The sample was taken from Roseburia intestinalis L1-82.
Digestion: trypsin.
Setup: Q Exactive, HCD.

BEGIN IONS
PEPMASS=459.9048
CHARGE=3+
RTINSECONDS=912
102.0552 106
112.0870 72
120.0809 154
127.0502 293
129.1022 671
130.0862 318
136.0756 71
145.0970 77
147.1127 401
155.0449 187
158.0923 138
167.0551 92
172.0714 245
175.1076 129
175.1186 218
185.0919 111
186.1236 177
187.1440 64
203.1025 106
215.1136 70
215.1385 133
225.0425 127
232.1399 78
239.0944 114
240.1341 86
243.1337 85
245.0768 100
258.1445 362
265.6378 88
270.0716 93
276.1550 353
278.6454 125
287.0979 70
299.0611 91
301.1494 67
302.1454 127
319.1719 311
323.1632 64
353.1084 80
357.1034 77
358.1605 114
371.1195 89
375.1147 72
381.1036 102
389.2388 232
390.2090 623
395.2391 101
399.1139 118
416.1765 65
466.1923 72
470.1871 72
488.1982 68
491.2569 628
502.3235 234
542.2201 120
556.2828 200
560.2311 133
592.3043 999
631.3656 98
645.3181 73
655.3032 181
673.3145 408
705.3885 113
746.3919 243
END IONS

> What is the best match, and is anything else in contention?
GKDDGSIITTASGR
Match confidence: firm
Competing matches: n/a

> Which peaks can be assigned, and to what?
- y6, 592.30
- y5, 491.26
- y4, 390.21
- b7, 673.31
- GSI internal, 258.14
- y3, 319.17
- y1, 175.12
- b7-H2O, 655.30
- b2, 186.12
- y1-NH3, 158.09
- b6, 560.23
- y3-NH3, 302.15
- b6-H2O, 542.22
- y7, 705.39
- GSI-H2O internal, 240.13
- y2, 232.14
- a7, 645.32
- DDGS internal, 375.11
- Imm-R-NH3, 112.09
- y2-NH3, 215.11
- b3, 301.15
- b4, 416.18

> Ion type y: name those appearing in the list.
y1, y2, y3, y4, y5, y6 and y7.

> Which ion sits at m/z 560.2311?
The ion b6 gives the peak at m/z 560.2311; it corresponds to the first 6 residues (GKDDGS), charge 1+.

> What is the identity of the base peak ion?
Assignment for m/z 592.3043: y6, i.e. the last 6 residues (TTASGR), charge 1+.